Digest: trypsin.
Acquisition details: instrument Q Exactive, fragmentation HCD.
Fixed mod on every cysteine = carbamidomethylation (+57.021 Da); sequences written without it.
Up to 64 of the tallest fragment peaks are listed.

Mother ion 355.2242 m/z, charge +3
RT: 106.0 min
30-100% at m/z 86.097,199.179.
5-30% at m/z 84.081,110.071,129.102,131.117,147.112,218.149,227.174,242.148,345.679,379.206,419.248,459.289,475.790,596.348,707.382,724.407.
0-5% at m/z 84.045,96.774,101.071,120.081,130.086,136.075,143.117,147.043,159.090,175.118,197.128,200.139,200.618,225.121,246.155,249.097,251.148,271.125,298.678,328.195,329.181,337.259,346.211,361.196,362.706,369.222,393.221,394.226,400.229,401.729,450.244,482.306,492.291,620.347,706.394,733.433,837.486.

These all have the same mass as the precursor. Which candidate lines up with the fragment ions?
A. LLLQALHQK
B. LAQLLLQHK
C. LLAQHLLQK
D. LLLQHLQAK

The peptide is LLLQHLQAK (D).

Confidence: near certain, 99%
Explained peaks:
mz,ion
84.045,imm. Q-NH3
84.081,imm. K-NH3
86.097,imm. L/I
101.071,imm. Q
110.071,imm. H
129.102,y1-H2O
130.086,y1-NH3
147.112,y1
199.179,a2
200.139,y2-H2O
218.149,y2
227.174,b2
242.148,int. LQ
251.148,int. HL
298.678,y5^2+
328.195,y3-H2O
329.181,y3-NH3
346.211,y3
362.706,y6^2+
379.206,int. LQH
419.248,y7^2+
450.244,int. HLQA
459.289,y4
475.790,y8^2+
492.291,int. LLQH
596.348,y5
707.382,y6-NH3
724.407,y6
837.486,y7